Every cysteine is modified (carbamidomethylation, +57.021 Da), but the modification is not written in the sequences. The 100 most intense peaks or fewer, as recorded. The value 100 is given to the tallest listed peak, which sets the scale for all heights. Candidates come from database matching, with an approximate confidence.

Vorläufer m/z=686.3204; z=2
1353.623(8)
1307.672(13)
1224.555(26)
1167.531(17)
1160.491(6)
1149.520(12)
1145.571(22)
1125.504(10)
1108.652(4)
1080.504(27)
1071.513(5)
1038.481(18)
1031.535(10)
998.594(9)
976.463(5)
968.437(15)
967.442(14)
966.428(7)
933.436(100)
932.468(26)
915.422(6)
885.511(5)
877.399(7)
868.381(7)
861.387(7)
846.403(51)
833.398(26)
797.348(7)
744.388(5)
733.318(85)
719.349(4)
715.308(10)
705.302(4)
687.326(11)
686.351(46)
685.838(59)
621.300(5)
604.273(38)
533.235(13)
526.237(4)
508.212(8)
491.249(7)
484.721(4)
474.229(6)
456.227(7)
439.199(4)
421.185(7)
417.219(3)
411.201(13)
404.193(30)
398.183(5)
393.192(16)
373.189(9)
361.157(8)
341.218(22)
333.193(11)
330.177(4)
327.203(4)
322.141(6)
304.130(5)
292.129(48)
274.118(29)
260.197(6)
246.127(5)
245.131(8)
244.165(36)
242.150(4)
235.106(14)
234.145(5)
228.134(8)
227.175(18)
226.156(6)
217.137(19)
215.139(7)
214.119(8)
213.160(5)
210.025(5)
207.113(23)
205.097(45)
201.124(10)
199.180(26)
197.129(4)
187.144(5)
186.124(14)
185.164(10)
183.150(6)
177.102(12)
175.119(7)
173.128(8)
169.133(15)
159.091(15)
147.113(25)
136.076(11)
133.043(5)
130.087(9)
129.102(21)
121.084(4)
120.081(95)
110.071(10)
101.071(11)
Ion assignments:
120.08: imm(F)
121.08: imm(F) 13C
129.10: y1-18
130.09: y1-17
133.04: imm(C(cam))
147.11: y1
173.13: internal-SI-28
177.10: a2
201.12: internal-SI
205.10: b2
207.11: internal-SF-28
226.16: y2-18
235.11: internal-SF
244.17: y2
274.12: b3-18
292.13: b3
304.13: internal-SFS-18
322.14: internal-SFS
404.19: y3
411.20: a4
421.19: b4-18
439.20: b4
533.24: y4
604.27: y5
621.30: b6-18
715.31: y6-18
733.32: y6
846.40: y7
915.42: y8-18
933.44: y8
968.44: b9
1080.50: y9
1149.52: y10-18
1167.53: y10
1224.56: y11
Candidates:
1) FGSFSIEAECPK (confidence 0.99)
Chemical formula: C61H90N14O20S | Calculated mass: 1370.6177 Da | Precursor error: +6.3 ppm | Explained intensity: 55% | Source protein: Glutathione S-transferase U25 (GSTU25, Q9SHH7) | Protein positions: 170-181

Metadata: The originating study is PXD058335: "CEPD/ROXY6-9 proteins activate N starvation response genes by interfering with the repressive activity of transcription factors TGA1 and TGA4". The sample was taken from Arabidopsis thaliana. The sample: strain: Col-0; material: root; treatment: biotin 150 µM, 1 h; extract: streptavidin pull-down of biotinylated proteins. The digesting enzyme was trypsin. Instrument = Q Exactive HF. Multiply charged fragments may be listed at their singly charged m/z, since the data were charge-deconvoluted.